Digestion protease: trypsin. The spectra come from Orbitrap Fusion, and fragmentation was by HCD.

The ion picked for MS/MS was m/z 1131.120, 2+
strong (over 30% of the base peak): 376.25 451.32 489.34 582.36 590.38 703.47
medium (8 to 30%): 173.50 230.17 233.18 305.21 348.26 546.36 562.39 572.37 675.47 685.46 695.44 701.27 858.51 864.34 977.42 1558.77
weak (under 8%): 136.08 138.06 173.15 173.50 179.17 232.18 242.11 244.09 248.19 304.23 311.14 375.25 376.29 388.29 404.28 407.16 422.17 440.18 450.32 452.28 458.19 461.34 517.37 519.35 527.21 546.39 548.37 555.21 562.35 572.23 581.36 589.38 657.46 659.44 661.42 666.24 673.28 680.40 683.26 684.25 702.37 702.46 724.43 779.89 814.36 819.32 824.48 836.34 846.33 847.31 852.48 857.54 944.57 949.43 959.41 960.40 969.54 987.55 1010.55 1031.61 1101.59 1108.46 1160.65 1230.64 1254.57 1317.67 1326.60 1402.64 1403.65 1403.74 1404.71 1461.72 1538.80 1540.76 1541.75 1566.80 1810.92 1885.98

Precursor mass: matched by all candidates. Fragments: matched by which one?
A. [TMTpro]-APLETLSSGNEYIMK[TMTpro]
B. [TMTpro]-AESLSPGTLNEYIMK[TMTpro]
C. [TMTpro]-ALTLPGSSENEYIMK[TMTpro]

Answer: C

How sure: 0.99
Ions assigned:
136.08 → imm Y
242.11 → PGS internal
244.09 → EN internal
305.21 → tag ion
348.26 → a1
376.25 → b1
407.16 → NEY internal
451.32 → y1
458.19 → PGSSE internal
461.34 → a2
489.34 → b2
562.39 → a3
572.23 → PGSSEN internal
572.37 → b3-H2O
582.36 → y2
590.38 → b3
675.47 → a4
685.46 → b4-H2O
695.44 → y3
703.47 → b4
779.89 → y11²⁺
857.54 → b6
858.51 → y4
944.57 → b7
969.54 → y5-H2O
987.55 → y5
1031.61 → b8
1101.59 → y6
1160.65 → b9
1230.64 → y7
1317.67 → y8
1403.74 → b11
1404.71 → y9
1461.72 → y10
1538.80 → a12
1540.76 → y11-H2O
1541.75 → y11-NH3
1558.77 → y11
1566.80 → b12
1810.92 → b14
1885.98 → y14